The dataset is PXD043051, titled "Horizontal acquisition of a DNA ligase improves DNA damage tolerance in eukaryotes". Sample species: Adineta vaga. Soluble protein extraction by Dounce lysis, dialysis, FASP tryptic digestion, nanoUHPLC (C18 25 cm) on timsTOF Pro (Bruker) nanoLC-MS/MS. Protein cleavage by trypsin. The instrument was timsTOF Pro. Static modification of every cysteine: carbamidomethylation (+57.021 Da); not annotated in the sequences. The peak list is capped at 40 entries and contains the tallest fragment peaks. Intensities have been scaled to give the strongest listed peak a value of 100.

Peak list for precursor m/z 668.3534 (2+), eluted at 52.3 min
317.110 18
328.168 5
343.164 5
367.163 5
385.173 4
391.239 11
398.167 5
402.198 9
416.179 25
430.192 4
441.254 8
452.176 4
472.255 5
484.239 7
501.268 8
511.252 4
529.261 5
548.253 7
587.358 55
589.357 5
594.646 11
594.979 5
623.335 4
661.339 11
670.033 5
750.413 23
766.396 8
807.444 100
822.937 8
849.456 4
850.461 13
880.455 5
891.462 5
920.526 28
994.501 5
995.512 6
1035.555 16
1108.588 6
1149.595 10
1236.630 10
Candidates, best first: {"VSNDIGYPVMIK": 0.99}
Mods: none; Explained intensity: 66%; Cleavages seen: 7 of 11; Precursor neutral mass: 1334.692 Da; Order taken from the database: G6-Y7, P8-V9, M10-K12
Fragment annotation:
317.110 18 int SND
328.168 5 int PVM
343.164 5 int NDI
367.163 5 ?
385.173 4 ?
391.239 11 y3
398.167 5 b4-18
402.198 9 ?
416.179 25 b4
430.192 4 int SNDI
441.254 8 int PVMI
452.176 4 ?
472.255 5 ?
484.239 7 ?
501.268 8 a5
511.252 4 b5-18
529.261 5 b5
548.253 7 ?
587.358 55 y5
589.357 5 ?
594.646 11 ?
594.979 5 ?
623.335 4 ?
661.339 11 ?
670.033 5 ?
750.413 23 ?
766.396 8 ?
807.444 100 y7
822.937 8 ?
849.456 4 ?
850.461 13 ?
880.455 5 ?
891.462 5 ?
920.526 28 y8
994.501 5 ?
995.512 6 ?
1035.555 16 y9
1108.588 6 ?
1149.595 10 y10
1236.630 10 y11